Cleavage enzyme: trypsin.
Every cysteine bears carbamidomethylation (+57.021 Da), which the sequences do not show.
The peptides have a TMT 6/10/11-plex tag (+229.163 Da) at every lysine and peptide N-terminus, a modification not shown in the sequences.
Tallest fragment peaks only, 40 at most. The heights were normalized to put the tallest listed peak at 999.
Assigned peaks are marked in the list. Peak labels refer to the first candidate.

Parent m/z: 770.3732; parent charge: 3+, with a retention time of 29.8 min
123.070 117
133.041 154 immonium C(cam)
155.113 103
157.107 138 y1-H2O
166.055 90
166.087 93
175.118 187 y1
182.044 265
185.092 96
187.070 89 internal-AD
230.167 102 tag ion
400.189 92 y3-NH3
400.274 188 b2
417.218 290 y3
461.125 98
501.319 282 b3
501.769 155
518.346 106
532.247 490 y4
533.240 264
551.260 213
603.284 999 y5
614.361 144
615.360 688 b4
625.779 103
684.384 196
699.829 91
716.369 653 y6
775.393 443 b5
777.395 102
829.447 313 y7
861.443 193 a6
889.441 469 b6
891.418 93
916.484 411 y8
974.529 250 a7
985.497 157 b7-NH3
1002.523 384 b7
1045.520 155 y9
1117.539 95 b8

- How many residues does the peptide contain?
  It has 18 residues.

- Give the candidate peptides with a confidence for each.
  AVTNCNIDM[+15.9949]ESLIADQNR, almost certain

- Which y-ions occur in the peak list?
  y1, y3, y4, y5, y6, y7, y8 and y9.

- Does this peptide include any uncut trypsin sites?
  There are none.

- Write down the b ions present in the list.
  b2, b3, b4, b5, b6, b7 and b8.